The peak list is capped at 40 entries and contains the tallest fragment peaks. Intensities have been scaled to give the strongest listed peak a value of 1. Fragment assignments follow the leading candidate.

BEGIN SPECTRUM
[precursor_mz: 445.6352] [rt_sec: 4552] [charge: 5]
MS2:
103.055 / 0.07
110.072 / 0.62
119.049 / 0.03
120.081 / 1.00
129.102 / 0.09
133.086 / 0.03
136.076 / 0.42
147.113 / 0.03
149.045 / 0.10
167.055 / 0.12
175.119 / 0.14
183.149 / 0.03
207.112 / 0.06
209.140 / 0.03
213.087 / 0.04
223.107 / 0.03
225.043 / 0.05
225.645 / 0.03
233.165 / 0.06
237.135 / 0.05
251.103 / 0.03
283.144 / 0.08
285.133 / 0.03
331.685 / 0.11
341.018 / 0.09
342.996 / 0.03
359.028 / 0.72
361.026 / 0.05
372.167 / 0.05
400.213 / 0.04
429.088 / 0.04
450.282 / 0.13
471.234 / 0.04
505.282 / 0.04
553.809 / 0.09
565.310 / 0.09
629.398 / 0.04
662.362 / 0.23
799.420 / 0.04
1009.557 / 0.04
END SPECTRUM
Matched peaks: imm H = 110.072; imm F = 120.081; imm Y = 136.076; y1 = 175.119; internal-HV-CO = 209.140; internal-PD = 213.087; internal-YS-CO = 223.107; y3^2 = 225.645; internal-HV = 237.135; internal-YS = 251.103; a2 = 283.144; internal-FH = 285.133; y5^2 = 331.685; internal-SFH = 372.167; y6^2 = 400.213; y3 = 450.282; internal-SFHV = 471.234; y8^2 = 505.282; y9^2 = 553.809; y4 = 565.310; y5 = 662.362; y6 = 799.420; y8 = 1009.557
Call: FYSFHVVHTPPLHPDFKR, 90%
Molecular formula: C108H150N28O24
Precursor error: +0.8 ppm
Share of listed intensity explained: 68%
Cleavages seen: 7 of 17
Species: Homo sapiens
Residues the ladder does not order: F1-T9, P11-L12, F16-K17

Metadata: This one is from Homo sapiens. Sample details: material: peripheral blood mononuclear cells; treatment: inflammatory stimulation; extract: nuclear proteins; method: Q Exactive LC-MS/MS. Digestion protease: trypsin. Note that fragmentation was by HCD.